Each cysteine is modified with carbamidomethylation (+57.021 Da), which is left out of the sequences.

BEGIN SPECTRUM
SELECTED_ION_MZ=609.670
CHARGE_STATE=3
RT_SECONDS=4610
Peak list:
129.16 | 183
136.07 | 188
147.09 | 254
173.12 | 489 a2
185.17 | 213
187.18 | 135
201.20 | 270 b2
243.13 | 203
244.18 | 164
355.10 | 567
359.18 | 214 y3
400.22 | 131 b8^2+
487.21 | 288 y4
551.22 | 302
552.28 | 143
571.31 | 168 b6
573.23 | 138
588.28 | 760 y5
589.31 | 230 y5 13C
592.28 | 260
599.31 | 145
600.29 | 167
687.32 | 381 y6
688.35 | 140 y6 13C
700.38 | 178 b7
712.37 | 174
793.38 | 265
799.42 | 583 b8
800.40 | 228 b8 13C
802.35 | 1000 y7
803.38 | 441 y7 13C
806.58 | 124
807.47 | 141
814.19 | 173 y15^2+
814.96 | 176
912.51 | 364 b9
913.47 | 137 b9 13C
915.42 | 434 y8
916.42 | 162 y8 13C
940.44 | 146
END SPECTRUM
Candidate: TVNKAGEVLLDVTQSPR - 0.99
Modifications: none; Theoretical neutral mass: 1825.9898 Da; Intensity explained: 62%; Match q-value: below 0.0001; Source protein: ATPase family gene 2 protein homolog A (Afg2a, Q3UMC0); Protein positions: 259-275

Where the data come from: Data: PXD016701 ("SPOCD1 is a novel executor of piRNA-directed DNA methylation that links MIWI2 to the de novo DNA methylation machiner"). The sample material stems from Mus musculus. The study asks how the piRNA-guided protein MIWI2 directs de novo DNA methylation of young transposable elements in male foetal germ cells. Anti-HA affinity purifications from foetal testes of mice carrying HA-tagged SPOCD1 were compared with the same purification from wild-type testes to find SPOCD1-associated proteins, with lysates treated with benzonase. Digestion: trypsin. Instrument and fragmentation method: Orbitrap Fusion Lumos, HCD. The fragment scans are low resolution (about ±0.5 m/z).